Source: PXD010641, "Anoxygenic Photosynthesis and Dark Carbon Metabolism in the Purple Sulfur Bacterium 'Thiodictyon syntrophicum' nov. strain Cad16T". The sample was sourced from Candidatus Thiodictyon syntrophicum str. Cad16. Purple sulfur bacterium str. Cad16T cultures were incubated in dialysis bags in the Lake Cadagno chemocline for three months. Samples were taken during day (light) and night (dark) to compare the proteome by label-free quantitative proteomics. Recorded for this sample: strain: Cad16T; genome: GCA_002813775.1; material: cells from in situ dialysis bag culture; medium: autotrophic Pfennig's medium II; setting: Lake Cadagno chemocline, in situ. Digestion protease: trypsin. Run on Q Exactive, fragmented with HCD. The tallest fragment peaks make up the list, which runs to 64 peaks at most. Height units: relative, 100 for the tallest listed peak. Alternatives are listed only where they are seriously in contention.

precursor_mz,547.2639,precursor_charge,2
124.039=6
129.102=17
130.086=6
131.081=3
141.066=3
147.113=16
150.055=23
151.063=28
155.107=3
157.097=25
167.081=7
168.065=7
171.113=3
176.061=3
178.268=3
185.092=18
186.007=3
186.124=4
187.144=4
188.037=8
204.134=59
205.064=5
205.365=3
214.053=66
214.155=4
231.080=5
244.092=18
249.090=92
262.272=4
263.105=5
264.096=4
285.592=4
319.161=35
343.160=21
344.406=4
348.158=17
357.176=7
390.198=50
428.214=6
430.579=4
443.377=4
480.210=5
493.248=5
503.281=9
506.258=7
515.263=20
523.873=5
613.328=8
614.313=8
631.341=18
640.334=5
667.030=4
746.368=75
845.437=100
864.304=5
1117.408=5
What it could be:
* TM[Oxidation]VDQIADGK (very high, 99%)
Mass error: +1.0 ppm; Cleavages seen: 8 of 9; Protein: Cell surface protein (THSYN_22190, A0A2K8UIC0); Taxon: Candidatus Thiodictyon; Observed mass: 1092.513 Da; Order not fixed by the main ion series: T1-M2
Matched peaks:
845.437: y8
249.090: b2
746.368: y7
204.134: y2
390.198: y4
319.161: y3
343.160: VDQ internal
515.263: precursor-CH4SO++
185.092: b2-CH4SO
244.092: DQ internal
631.341: y6
129.102: y1-H2O
348.158: b3
147.113: y1
503.281: y5
613.328: y6-H2O
614.313: y6-NH3
357.176: DQI internal
428.214: DQIA internal
130.086: y1-NH3
231.080: b2-H2O
640.334: b6-CH4SO
186.124: y2-H2O